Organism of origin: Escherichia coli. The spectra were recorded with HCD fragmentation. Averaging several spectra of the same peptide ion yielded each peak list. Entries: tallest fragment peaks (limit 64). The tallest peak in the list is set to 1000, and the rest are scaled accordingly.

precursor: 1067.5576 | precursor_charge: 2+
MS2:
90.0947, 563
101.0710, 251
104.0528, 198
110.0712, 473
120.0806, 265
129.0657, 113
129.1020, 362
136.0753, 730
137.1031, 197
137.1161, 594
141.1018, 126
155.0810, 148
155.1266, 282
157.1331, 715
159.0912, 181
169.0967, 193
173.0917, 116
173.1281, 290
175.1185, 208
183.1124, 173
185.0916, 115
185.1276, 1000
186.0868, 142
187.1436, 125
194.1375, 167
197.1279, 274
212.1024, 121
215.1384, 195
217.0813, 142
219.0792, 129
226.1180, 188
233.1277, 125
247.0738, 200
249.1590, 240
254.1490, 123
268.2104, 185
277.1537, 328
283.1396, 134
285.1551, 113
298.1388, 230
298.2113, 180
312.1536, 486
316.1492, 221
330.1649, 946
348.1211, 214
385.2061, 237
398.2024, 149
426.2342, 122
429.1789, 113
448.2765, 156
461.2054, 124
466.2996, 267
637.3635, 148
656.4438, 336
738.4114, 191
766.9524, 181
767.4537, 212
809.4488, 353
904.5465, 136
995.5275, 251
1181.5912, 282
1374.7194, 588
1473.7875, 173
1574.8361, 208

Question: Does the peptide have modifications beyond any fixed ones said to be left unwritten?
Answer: Yes, the peptide carries a heavy SILAC label on K9 and a heavy SILAC label on R20.

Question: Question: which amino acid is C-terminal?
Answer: R, arginine.

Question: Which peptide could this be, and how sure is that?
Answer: LTDMVTVGK[Label:13C(6)15N(2)]DAWATGNPALR[Label:13C(6)15N(4)], confident

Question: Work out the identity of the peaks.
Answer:
y1+ 185.1276
y2+ 298.2113
y4+ 466.2996
y6+ 637.3635
y7+ 738.4114
y8+ 809.4488
y9+ 995.5275
y11+ 1181.5912
y13+ 1374.7194
y14+ 1473.7875
y15+ 1574.8361
b2+ 215.1384
b3+ 330.1649
b4+ 461.2054
b2-H2O+ 197.1279
b3-H2O+ 312.1536
a2+ 187.1436
int. NPA 283.1396
int. TDM 348.1211
immonium M 104.0528
immonium W 159.0912

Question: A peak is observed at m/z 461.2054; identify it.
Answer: m/z 461.2054 is identified as b4+, representing the first 4 residues (LTDM), charge 1+.